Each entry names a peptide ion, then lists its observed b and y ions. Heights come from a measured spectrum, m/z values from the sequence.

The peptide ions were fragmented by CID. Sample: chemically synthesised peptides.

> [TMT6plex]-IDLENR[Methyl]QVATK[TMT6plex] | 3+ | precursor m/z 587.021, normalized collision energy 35
343.254 50 b1
376.276 80 y1
458.281 370 b2
473.306 20 y6 2+
477.323 120 y2
492.787 140 b6 2+
530.327 999 y7 2+
548.361 280 y3
556.817 80 b7 2+
571.365 90 b3
594.849 10 y8 2+
606.351 30 b8 2+
641.869 30 b9 2+
647.429 140 y4
651.391 400 y9 2+
692.393 20 b10 2+
700.408 440 b4
708.904 200 y10 2+
775.488 100 y5
814.451 70 b5

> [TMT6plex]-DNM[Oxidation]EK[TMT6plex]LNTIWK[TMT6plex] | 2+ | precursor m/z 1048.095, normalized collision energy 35
345.197 80 b1
376.276 230 y1
459.240 30 b2
546.792 10 b5 2+
562.355 370 y2
675.439 110 y3
680.939 140 y7 2+
710.879 50 b8 2+
735.318 70 b4
745.461 40 y8 2+
767.421 120 b9 2+
776.487 90 y4
818.978 80 y9 2+
860.461 180 b10 2+
876.000 999 y10 2+
890.530 230 y5
1003.614 500 y6
1092.576 60 b5
1205.660 100 b6
1319.703 40 b7
1360.872 120 y7
1420.751 50 b8
1489.914 50 y8
1533.835 210 b9
1636.950 20 y9
1719.914 100 b10
1750.993 60 y10

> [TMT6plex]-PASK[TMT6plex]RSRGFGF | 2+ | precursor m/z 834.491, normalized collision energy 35
370.176 20 y3
398.260 40 b2
485.292 20 b3
499.829 50 b5 2+
543.345 30 b6 2+
583.299 80 y5
592.349 60 y8 2+
621.396 300 b7 2+
635.865 60 y9 2+
649.906 50 b8 2+
670.331 180 y6
671.383 60 y10 2+
723.441 120 b9 2+
751.951 999 b10 2+
842.550 40 b4
998.651 110 b5
1085.683 20 b6
1183.690 10 y8
1270.722 10 y9

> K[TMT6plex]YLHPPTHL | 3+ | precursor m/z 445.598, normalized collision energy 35
132.102 20 y1
234.134 10 y4 2+
269.161 30 y2
282.661 170 y5 2+
317.710 10 b3 2+
351.190 170 y6 2+
370.208 20 y3
386.239 579 b4 2+
407.732 360 y7 2+
434.766 40 b5 2+
467.261 50 y4
483.292 10 b6 2+
489.264 140 y8 2+
521.328 120 b2
533.816 280 b7 2+
564.314 999 y5
602.345 360 b8 2+
634.413 549 b3
701.373 30 y6
771.471 110 b4

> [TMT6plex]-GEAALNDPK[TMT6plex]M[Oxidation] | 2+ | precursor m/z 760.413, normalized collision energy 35
416.234 45 b2
487.271 34 b3
558.308 68 b4
620.364 568 y3
671.393 68 b5
677.890 136 b9 2+
735.391 23 y4
785.435 45 b6
849.434 23 y5
900.462 999 b7
962.518 23 y6
1033.555 11 y7
1104.592 23 y8

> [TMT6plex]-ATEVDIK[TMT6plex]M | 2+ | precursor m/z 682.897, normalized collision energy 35
301.207 70 b1
402.255 70 b2
507.316 170 y2
531.298 260 b3
532.797 30 y7 2+
608.371 939 b7 2+
620.400 959 y3
630.366 120 b4
735.427 150 y4
745.393 999 b5
834.496 210 y5
858.477 120 b6
963.538 110 y6
1064.586 130 y7

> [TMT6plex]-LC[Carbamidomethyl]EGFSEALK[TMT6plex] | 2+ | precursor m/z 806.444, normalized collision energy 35
343.254 344 b1
376.276 819 y1
388.739 33 y5 2+
462.274 16 y6 2+
489.360 475 y2
490.784 115 y7 2+
503.285 360 b2
555.306 65 y8 2+
560.397 770 y3
632.328 720 b3
635.321 82 y9 2+
689.349 557 b4
776.472 819 y5
836.417 377 b5
923.449 475 b6
980.561 999 y7
1052.492 770 b7
1109.604 393 y8
1123.529 557 b8
1236.613 573 b9
1269.635 999 y9

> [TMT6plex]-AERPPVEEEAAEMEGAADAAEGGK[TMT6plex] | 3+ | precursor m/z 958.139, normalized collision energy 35
376.276 30 y1
430.250 30 b2
433.297 50 y2
490.319 280 y3
504.787 50 b7 2+
569.309 60 b8 2+
586.351 50 b3
602.804 10 y11 2+
619.361 230 y4
633.830 100 b9 2+
669.349 120 b10 2+
690.398 280 y5
704.867 190 b11 2+
761.435 430 y6
768.364 10 y14 2+
769.388 649 b12 2+
834.909 290 b13 2+
876.462 290 y7
879.525 20 b6
899.430 629 b14 2+
927.941 470 b15 2+
947.500 130 y8
963.459 190 b16 2+
998.978 330 b17 2+
1008.568 50 b7
1018.537 70 y9
1056.491 999 b18 2+
1075.558 250 y10
1092.010 450 b19 2+
1127.528 340 b20 2+
1137.610 30 b8
1144.033 40 y21 2+
1192.050 390 b21 2+
1204.601 100 y11
1220.560 80 b22 2+
1222.084 50 y22 2+
1249.071 50 b23 2+
1266.653 30 b9
1286.605 10 y23 2+
1335.641 80 y12
1337.690 40 b10
1408.727 40 b11
1464.684 20 y13
1535.721 10 y14
1537.770 60 b12
1606.758 10 y15
1668.810 20 b13
1797.853 20 b14

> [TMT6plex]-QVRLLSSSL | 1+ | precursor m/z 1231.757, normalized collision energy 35
358.229 236 b1
457.297 319 b2
506.282 14 y5
613.398 486 b3
726.482 139 b4
775.467 153 y7
839.566 208 b5
874.536 264 y8
926.598 153 b6
1013.630 278 b7
1100.662 999 b8

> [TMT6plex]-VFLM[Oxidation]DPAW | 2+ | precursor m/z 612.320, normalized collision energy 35
205.097 310 y1
276.134 40 y2
329.239 110 b1
373.187 300 y3
476.307 90 b2
488.214 310 y4
589.391 390 b3
635.249 70 y5
736.427 290 b4
748.333 50 y6
851.453 549 b5
895.402 100 y7
948.506 50 b6
1019.543 999 b7

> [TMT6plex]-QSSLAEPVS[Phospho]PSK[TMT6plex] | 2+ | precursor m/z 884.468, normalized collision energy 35
358.229 40 b1
376.276 180 y1
445.261 40 b2
463.308 60 y2
526.765 20 y7 2+
532.293 60 b3
560.361 749 y3
645.377 120 b4
662.342 20 y10 2+
705.858 20 y11 2+
716.414 170 b5
727.359 40 y4
826.427 889 y5
845.457 999 b6
923.480 230 y6
942.509 20 b7
1041.578 100 b8
1123.560 50 y8
1208.576 20 b9
1236.644 20 y9
1323.676 20 y10
1392.661 20 b11
1410.708 20 y11

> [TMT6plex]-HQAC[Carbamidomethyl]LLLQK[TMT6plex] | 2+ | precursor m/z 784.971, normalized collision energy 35
365.755 34 y4 2+
367.229 436 b1
376.276 700 y1
420.223 23 b5 2+
476.765 11 b6 2+
495.288 517 b2
504.334 678 y2
566.325 390 b3
597.337 23 b8 2+
601.860 23 y8 2+
617.418 689 y3
726.355 344 b4
730.502 562 y4
839.440 436 b5
843.586 287 y5
952.524 643 b6
1003.617 609 y6
1065.608 482 b7
1074.654 919 y7
1193.666 448 b8
1202.713 999 y8

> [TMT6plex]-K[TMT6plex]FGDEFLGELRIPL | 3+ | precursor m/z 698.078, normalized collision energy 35
229.155 60 y2
294.218 30 b1 2+
342.239 10 y3
367.752 40 b2 2+
396.263 40 b3 2+
453.776 999 b4 2+
455.790 20 y8 2+
498.340 60 y4
518.297 340 b5 2+
587.428 30 b1
591.832 340 b6 2+
593.845 20 y10 2+
611.424 539 y5
648.374 330 b7 2+
651.359 10 y11 2+
676.884 300 b8 2+
679.869 30 y12 2+
740.466 80 y6
741.406 909 b9 2+
797.488 480 y7
875.998 180 b11 2+
906.545 40 b4
910.572 180 y8
932.540 200 b12 2+
1035.588 20 b5
1057.641 120 y9
1182.656 20 b6
1186.683 290 y10
1358.731 20 y12
1505.800 20 y13

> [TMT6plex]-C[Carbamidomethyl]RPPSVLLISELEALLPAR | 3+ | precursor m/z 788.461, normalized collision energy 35
228.650 31 y4 2+
343.209 250 y3
390.201 16 b1
414.223 62 b5 2+
456.293 297 y4
463.758 16 b6 2+
506.295 47 y9 2+
520.300 172 b7 2+
546.302 31 b2
549.811 47 y10 2+
569.377 265 y5
576.842 546 b8 2+
606.353 31 y11 2+
633.384 687 b9 2+
640.414 390 y6
643.355 16 b3
662.895 78 y12 2+
676.900 375 b10 2+
719.437 140 y13 2+
740.407 359 b4
741.421 890 b11 2+
769.457 999 y7
797.963 234 b12 2+
812.488 31 y15 2+
827.440 47 b5
861.014 47 y16 2+
862.484 640 b13 2+
882.541 203 y8
898.003 671 b14 2+
909.540 62 y17 2+
926.508 78 b6
954.545 531 b15 2+
1011.583 500 y9
1039.592 94 b7
1095.132 78 b18 2+
1098.615 359 y10
1152.676 47 b8
1211.699 125 y11
1265.760 62 b9
1324.783 62 y12
1352.792 16 b10
1437.868 31 y13